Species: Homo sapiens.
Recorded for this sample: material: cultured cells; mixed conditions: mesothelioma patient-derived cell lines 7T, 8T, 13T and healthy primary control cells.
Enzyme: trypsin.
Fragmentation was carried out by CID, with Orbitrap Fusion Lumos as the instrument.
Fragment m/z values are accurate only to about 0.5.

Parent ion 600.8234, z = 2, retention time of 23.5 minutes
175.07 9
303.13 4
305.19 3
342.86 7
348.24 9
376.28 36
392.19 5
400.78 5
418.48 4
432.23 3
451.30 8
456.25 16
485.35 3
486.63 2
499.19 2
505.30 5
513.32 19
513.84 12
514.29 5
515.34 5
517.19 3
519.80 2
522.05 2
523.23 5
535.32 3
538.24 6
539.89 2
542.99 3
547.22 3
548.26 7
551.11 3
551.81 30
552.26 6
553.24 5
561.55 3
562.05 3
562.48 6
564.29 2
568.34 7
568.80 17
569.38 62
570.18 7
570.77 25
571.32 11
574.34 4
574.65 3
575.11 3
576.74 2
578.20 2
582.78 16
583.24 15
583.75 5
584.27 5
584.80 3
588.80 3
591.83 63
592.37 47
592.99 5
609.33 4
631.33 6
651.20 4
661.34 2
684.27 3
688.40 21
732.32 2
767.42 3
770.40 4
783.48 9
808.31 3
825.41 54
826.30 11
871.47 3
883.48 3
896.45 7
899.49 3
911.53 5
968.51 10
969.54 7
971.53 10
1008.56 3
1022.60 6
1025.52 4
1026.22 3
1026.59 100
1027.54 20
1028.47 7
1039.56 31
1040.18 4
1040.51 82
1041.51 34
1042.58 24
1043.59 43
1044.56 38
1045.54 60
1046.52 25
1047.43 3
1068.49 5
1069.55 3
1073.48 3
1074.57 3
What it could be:
#1 [TMTpro]-AHGNVQDR	very high
Mods: a TMTpro tag on the N-terminus; Chemical formula: C43[13C]7H82N16[15N]2O16; Calculated monoisotopic mass: 1199.6332 Da; Share of listed intensity explained: 32%; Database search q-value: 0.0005; Organism: Homo sapiens; Order taken from the database: N4-V5
Assignments:
* 175.07 = y1+ +R
* 631.33 = y5+
* 688.40 = y6+ +G
* 825.41 = y7+ +H
* 376.28 = b1+ +[TMTpro]-A
* 513.32 = b2+ +H
* 783.48 = b5+ +GNV
* 911.53 = b6+ +Q
* 456.25 = b6++
* 1026.59 = b7+ +D
* 513.84 = b7++
* 1008.56 = b7-H2O+
* 348.24 = a1+
* 485.35 = a2+
* 591.83 = precursor-H2O++
* 826.30 = y7+ M+1
* 1027.54 = b7+ M+1